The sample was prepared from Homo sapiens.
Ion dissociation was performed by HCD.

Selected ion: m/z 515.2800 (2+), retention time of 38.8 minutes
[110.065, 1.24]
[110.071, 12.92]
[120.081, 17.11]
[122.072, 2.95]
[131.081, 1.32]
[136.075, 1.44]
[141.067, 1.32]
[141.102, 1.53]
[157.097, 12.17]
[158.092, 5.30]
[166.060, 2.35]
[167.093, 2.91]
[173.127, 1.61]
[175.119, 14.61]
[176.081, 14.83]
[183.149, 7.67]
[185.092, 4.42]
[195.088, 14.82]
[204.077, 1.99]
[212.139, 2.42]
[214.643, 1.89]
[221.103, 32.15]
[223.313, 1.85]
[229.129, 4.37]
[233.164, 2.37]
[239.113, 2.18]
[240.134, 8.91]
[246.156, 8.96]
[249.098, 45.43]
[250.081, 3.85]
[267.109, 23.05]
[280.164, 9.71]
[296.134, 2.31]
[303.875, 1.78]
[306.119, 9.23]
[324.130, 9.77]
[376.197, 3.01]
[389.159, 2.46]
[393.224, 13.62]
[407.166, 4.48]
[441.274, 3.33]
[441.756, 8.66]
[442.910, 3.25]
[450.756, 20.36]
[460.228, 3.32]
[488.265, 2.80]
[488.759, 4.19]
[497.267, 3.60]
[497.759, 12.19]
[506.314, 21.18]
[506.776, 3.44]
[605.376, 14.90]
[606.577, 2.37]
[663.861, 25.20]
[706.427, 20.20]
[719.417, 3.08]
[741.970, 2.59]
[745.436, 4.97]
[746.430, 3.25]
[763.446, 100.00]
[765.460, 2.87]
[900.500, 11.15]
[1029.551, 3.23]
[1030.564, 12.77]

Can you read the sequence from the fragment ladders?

From precursor m/z 515.2800 and charge 2+, the neutral mass comes to 1028.545 Da.

y ladder, starting at 19.018 for water plus a proton, read from the C-terminus:
y1 175.119: +156.101 = R
y2 246.156: +71.037 = A
y3 393.224: +147.068 = F
y4 506.314: +113.090 = L/I
y5 605.376: +99.062 = V
y6 706.427: +101.051 = T
y7 763.446: +57.019 = G
y8 900.500: +137.054 = H
From the last y ion to the intact peptide (MH+): 129.05 = E

Starting from a proton (1.007), the b series reads from the N-terminus:
b2 267.109: +266.102 = tentatively E + H, order unknown
b3 324.130: +57.021 = G

It matches EHGTVLFAR, which is 1028.540 Da by calculation. Note that the steps do not separate L from I.

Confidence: confident, 99%
Assignments:
  175.119 y1
  246.156 y2
  393.224 y3
  506.314 y4
  605.376 y5
  706.427 y6
  763.446 y7
  900.500 y8
  450.756 y8++
  267.109 b2
  324.130 b3
  158.092 y1-NH3
  229.129 y2-NH3
  376.197 y3-NH3
  745.436 y7-H2O
  249.098 b2-H2O
  306.119 b3-H2O
  407.166 b4-H2O
  239.113 a2
  296.134 a3
  1029.551 prec
  167.093 internal HG-CO
  195.088 internal HG
  110.071 immonium H
  120.081 immonium F